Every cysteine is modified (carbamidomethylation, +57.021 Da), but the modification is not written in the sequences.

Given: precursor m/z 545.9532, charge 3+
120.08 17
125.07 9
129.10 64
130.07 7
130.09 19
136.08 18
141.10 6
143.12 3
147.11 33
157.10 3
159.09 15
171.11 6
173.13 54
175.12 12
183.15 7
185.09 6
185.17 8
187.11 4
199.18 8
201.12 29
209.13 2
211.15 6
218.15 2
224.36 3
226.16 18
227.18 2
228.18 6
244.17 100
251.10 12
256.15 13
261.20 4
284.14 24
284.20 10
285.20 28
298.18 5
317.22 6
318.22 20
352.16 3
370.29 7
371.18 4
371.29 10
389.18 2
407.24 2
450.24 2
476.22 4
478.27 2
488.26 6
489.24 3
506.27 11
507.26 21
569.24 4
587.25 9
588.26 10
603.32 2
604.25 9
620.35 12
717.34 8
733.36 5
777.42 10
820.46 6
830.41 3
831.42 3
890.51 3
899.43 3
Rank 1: DVHHDLVTVLGMTAK
ID confidence: 0.99
Modifications: none | Molecular formula: C71H118N20O22S | Cleavages seen: 9 of 14 | Organism: Sordaria macrospora | Measured neutral mass: 1634.838 Da
Fragment ions:
129.10 → y1-H2O
130.09 → y1-NH3
147.11 → y1
187.11 → a2
201.12 → y2-NH3
218.15 → y2
352.16 → b3
450.24 → y4
507.26 → y5
603.32 → y6-NH3
604.25 → b5
620.35 → y6
717.34 → b6
820.46 → y8
899.43 → b8-H2O

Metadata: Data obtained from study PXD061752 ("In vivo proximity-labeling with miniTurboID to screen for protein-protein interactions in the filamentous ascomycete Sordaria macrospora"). The material is from Sordaria macrospora. Mycelium grown 3 days in BMM, biotin pulse; lysis, Strep-Tactin affinity capture of biotinylated proteins, SDS-PAGE, in-gel trypsin digestion, C18 StageTips; nanoLC C18 on Q Exactive HF, data-dependent top10 HCD; MaxQuant LFQ. Recorded for this sample: material: mycelium, biotin affinity-enriched proteins; medium: Biomalt maize medium. The peptides result from digestion with trypsin. Acquisition was done on Q Exactive HF. Fragments with a clear isotope pattern were recalculated as singly charged ions.